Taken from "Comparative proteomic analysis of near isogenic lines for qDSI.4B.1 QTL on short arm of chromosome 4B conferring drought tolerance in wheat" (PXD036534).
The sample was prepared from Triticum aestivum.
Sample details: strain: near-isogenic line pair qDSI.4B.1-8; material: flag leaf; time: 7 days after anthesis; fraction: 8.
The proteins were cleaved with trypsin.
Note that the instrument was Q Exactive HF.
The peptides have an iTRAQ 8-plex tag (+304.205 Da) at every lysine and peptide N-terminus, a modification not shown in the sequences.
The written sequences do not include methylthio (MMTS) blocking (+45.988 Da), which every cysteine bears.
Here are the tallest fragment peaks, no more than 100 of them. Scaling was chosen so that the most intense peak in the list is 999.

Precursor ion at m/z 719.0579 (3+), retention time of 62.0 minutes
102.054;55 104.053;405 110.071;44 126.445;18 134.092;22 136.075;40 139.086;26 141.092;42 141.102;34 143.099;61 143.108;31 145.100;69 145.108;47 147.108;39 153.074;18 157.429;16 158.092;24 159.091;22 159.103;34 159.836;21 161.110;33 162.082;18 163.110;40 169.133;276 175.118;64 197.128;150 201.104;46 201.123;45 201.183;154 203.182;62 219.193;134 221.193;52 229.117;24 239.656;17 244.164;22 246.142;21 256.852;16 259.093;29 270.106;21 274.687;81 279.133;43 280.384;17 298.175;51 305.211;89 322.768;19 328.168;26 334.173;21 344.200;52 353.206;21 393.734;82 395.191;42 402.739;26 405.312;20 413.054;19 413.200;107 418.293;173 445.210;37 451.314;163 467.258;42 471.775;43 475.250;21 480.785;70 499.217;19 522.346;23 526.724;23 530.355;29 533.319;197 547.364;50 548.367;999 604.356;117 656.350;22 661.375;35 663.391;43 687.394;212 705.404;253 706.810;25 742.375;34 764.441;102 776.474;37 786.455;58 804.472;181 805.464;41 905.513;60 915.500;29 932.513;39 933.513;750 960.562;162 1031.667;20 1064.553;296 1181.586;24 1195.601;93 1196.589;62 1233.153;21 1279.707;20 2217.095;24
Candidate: LN[+0.9840]ATVEMMPVTDPK (high, 99%)
Modifications: deamidation on N2; Calculated mass: 2154.1526 Da; Backbone bonds with an ion: 12 of 13; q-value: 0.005; Measured neutral mass: 2154.152 Da; Residues the ladder does not order: P9-V10
Assigned peaks:
451.314  y1
548.367  y2
274.687  y2^2
663.391  y3
764.441  y4
960.562  y6
480.785  y6^2
418.293  b1
533.319  b2
604.356  b3
705.404  b4
804.472  b5
933.513  b6
1064.553  b7
1195.601  b8
530.355  y2-18
471.775  y6-18^2
687.394  b4-18
786.455  b5-18
915.500  b6-18
776.474  a5
905.513  a6
169.133  int PV-28
197.128  int PV
201.123  int TV
229.117  int VE
298.175  int PVT
328.168  int MPV
413.200  int PVTD
102.054  Imm-E
104.053  Imm-M
305.211  intact tag